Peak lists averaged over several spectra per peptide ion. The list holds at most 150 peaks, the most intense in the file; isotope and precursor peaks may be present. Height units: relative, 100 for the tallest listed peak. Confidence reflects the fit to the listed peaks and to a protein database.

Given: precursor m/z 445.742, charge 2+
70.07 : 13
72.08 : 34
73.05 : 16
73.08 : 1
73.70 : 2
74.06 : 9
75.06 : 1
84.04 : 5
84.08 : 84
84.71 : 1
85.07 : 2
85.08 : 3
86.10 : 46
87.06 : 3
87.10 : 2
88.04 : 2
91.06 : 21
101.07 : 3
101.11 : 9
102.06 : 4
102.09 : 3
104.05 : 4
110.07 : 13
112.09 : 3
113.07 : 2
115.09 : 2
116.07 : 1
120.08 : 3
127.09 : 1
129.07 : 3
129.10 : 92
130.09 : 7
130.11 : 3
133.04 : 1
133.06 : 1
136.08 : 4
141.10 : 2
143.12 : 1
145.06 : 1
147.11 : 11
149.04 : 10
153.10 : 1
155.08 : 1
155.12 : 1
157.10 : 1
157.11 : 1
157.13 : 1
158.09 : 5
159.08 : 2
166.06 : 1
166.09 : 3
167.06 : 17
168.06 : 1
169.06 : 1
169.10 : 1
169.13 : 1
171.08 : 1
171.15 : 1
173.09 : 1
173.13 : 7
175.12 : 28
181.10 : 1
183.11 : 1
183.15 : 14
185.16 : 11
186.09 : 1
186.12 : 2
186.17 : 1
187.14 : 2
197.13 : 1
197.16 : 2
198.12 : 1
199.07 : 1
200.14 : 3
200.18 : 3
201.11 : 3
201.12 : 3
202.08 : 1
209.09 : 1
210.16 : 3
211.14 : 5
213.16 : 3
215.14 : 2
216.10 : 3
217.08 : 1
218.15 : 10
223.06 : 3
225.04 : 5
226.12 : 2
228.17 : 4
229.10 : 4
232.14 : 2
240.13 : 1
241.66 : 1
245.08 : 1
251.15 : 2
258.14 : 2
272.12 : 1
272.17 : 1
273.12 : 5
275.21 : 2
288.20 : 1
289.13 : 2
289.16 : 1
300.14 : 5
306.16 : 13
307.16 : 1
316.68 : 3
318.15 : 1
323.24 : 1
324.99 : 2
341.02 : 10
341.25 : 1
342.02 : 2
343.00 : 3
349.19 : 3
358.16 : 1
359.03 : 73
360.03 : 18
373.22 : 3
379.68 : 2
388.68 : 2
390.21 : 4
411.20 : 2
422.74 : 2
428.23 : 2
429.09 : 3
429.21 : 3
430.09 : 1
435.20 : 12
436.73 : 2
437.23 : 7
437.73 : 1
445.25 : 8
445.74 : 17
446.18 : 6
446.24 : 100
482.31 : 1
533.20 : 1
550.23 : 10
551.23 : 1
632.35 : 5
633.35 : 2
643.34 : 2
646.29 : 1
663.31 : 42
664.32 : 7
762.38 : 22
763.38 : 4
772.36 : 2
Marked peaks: 175.12 = y(1), 306.16 = y(2), 435.20 = y(3), 550.23 = y(4), 663.31 = y(5), 762.38 = y(6), 228.17 = b(2), 341.25 = b(3), 157.11 = y(1)-H2O, 158.09 = y(1)-NH3, 289.13 = y(2)-NH3, 533.20 = y(4)-NH3, 646.29 = y(5)-NH3, 210.16 = b(2)-H2O, 211.14 = b(2)-NH3, 323.24 = b(3)-H2O, 101.11 = a(1), 200.18 = a(2), 436.73 = prec-H2O++, 437.23 = prec-NH3++, 445.74 = prec++, 358.16 = internal IDE, 72.08 = imm V, 84.04 = imm E-H2O, 84.08 = imm K-NH3, 86.10 = imm L/I, 88.04 = imm D, 102.06 = imm E, 104.05 = imm M, 112.09 = imm R-NH3, 73.08 = imm V iso1, 85.08 = imm K-NH3 iso1, 87.10 = imm L/I iso1, 307.16 = y(2) iso1, 437.73 = prec-NH3++ iso1, 551.23 = y(4) iso1, 664.32 = y(5) iso1, 763.38 = y(6) iso1
ID: KVIDEMR
Certainty: 0.99
Modified residues: none; Formula: C37H67N11O12S; Calculated monoisotopic mass: 889.4691 Da; Explained intensity: 38%; Organism: Escherichia coli; Order not fixed by the main ion series: none

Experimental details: Sampled organism(s): Escherichia coli. Peptides were fragmented with HCD.